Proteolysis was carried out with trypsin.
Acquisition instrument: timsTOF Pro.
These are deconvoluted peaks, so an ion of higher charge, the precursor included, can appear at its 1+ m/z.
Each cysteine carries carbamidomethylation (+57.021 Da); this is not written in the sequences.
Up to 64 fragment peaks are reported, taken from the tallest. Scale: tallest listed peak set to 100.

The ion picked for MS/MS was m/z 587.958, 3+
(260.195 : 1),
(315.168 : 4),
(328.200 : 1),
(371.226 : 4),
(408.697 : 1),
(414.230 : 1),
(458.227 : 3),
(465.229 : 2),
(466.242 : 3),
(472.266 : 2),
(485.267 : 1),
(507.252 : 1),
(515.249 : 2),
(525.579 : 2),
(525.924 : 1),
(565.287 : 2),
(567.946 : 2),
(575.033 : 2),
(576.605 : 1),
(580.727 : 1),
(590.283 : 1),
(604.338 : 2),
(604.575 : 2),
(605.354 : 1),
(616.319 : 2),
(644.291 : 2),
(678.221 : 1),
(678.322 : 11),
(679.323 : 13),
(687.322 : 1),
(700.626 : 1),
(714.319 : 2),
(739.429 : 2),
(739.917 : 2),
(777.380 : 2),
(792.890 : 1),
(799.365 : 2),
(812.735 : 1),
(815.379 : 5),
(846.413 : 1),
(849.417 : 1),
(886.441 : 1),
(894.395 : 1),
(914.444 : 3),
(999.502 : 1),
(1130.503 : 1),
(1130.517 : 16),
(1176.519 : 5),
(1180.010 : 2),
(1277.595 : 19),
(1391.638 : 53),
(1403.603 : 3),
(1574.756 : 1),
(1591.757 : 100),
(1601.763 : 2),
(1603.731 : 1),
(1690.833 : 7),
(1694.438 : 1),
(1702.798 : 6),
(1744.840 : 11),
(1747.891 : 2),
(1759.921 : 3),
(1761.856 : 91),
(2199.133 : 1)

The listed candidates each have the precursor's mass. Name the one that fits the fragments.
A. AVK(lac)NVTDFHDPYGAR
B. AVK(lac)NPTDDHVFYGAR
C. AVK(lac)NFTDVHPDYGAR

Candidate C. The b and y ion matches total 9 for A, 7 for B and 12 for C.

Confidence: 90%
Ions assigned: 315.168 internal K(lac)N, 371.226 b3+, 466.242 y4+, 485.267 b4+, 515.249 y9++, 678.322 y6+, 687.322 y12-H2O++, 815.379 y7+, 914.444 y8+, 1130.517 y10+, 1277.595 y11+, 1391.638 y12+, 1591.757 y13+, 1690.833 y14+, 1761.856 precursor+